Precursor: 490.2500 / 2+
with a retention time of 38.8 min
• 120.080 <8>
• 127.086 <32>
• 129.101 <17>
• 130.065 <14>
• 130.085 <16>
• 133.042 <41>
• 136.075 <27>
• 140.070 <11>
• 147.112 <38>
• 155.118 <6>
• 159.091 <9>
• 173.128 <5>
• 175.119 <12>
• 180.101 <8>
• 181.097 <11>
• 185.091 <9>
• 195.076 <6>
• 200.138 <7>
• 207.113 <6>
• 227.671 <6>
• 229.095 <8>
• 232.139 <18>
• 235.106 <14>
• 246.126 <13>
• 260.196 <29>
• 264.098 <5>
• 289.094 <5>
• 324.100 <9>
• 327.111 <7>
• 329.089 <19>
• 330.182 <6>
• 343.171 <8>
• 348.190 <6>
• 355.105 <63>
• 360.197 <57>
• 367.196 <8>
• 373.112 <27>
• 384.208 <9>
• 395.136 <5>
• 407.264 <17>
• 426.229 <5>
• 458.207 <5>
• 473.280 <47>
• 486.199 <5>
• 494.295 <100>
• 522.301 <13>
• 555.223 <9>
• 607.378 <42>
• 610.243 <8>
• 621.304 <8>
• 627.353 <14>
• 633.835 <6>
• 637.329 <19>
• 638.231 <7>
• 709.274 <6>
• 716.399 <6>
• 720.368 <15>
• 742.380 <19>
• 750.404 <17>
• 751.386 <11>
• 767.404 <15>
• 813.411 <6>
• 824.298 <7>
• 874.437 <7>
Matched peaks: 120.080 is immonium F; 129.101 is y(1)-H2O; 130.085 is y(1)-NH3; 133.042 is immonium C(cam); 147.112 is y(1); 185.091 is a(2); 195.076 is b(2)-H2O; 260.196 is y(2); 330.182 is internal ISF-H2O; 348.190 is internal ISF; 355.105 is b(3)-H2O; 373.112 is b(3); 384.208 is y(6)²⁺; 407.264 is y(3); 458.207 is a(4); 486.199 is b(4); 494.295 is y(4); 555.223 is b(5)-H2O; 607.378 is y(5); 767.404 is y(6)
Best hit: [Glu->pyro-Glu]-ETC[Carbamidomethyl]ISFIK (prob. 0.75); else another sequence or form (prob. 0.25)
Precursor neutral mass: 978.485 Da

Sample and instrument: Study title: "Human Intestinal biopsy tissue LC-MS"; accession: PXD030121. The specimen is from Homo sapiens. The sample: material: colon biopsy tissue; clinical group: severe ulcerative colitis; treatment: none (no infliximab history). enzyme=trypsin. Acquisition: HCD on Orbitrap Exploris 480.